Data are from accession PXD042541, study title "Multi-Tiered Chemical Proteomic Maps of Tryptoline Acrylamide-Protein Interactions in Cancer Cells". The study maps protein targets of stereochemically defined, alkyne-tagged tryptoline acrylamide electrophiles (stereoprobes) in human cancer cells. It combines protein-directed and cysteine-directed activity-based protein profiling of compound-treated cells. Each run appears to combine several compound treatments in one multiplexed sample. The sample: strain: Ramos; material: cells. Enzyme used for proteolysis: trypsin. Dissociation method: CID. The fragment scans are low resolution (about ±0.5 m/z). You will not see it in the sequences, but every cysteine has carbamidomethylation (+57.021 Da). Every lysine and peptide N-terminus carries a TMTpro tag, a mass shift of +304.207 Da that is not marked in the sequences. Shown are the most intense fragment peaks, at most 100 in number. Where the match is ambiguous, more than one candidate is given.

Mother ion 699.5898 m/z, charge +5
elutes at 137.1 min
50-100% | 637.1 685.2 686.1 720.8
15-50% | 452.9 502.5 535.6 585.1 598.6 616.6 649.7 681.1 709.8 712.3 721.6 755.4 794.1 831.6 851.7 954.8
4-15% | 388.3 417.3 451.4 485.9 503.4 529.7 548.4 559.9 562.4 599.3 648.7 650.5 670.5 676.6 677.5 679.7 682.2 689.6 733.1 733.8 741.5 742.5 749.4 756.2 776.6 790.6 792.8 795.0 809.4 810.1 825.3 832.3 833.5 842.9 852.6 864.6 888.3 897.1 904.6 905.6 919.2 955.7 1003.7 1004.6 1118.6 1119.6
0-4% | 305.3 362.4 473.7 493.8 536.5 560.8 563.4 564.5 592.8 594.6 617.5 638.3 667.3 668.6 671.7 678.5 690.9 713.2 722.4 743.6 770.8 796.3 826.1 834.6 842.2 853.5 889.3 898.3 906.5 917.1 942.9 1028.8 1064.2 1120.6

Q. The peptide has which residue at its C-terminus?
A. Lysine, K.

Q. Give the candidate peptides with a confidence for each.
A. TYTAYVDLEKDFAAEVVHPGDLK
Est. probability: 0.99

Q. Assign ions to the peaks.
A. 451.4 is y1+ | 452.9 is b5++ | 502.5 is b6++ | 535.6 is y7++ | 585.1 is y8++ | 616.6 is b8++ | 649.7 is y9++ | 670.5 is b3+ | 681.1 is b9++ | 685.2 is y10++ | 720.8 is y11++ | 741.5 is b4+ | 742.5 is b4+ isotope | 755.4 is y15+++ | 794.1 is y12++ | 833.5 is y5+ | 834.6 is y5+ isotope | 851.7 is y13++ | 904.6 is b5+ | 905.6 is b5+ isotope | 954.8 is b11++ | 1003.7 is b6+ | 1118.6 is b7+ | 1119.6 is b7+ isotope

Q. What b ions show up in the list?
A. b3, b4, b5, b6, b7, b8, b9 and b11.

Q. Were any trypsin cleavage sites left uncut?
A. No cut occurred after K10, so the count is 1.

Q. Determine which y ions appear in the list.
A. y1, y5, y7, y8, y9, y10, y11, y12, y13 and y15.